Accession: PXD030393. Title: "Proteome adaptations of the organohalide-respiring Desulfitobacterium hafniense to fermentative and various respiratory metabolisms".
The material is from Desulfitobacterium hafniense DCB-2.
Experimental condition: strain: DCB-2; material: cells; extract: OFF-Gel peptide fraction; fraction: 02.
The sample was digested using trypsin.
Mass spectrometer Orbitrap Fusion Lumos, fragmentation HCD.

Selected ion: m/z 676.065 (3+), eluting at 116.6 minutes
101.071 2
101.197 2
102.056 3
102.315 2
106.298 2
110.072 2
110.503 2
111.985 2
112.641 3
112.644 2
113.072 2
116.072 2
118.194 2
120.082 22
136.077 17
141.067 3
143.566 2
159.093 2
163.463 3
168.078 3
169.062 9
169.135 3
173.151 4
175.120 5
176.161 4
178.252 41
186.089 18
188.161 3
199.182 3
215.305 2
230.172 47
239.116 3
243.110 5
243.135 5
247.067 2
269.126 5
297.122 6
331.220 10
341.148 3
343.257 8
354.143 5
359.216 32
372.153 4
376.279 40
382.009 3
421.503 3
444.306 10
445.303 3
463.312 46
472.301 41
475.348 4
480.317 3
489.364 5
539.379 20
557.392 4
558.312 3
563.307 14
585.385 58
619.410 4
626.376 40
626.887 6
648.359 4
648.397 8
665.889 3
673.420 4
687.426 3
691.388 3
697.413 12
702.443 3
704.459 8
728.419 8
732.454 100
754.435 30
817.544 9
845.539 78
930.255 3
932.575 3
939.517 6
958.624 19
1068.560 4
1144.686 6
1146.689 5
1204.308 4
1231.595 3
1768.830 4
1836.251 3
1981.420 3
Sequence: [TMT6plex]-EIIFLIEGQGAYSK[TMT6plex]
Match confidence: 99%
Modified residues: a TMT 6/10/11-plex tag on the N-terminus and a TMT 6/10/11-plex tag on K14
Chemical formula: C89[13C]8H154N18[15N]2O26
Share of listed intensity explained: 72%
Backbone bonds with an ion: 13 of 13
Species: Desulfitobacterium hafniense
Measured neutral mass: 2025.173 Da
Interpreted peaks:
- immonium Q, 101.071
- immonium E, 102.056
- immonium F, 120.082
- immonium Y, 136.077
- internal GQ, 186.089
- tag ion, 230.172
- internal GQG, 243.110
- internal IE, 243.135
- a1+, 331.220
- b1+, 359.216
- internal EGQG, 372.153
- y1+, 376.279
- a2+, 444.306
- y2-H2O+, 445.303
- y2+, 463.312
- b2+, 472.301
- a3+, 557.392
- b3+, 585.385
- y3+, 626.376
- y4+, 697.413
- a4+, 704.459
- b4+, 732.454
- y5+, 754.435
- a5+, 817.544
- b5+, 845.539
- y7+, 939.517
- b6+, 958.624
- y8+, 1068.560
- b8+, 1144.686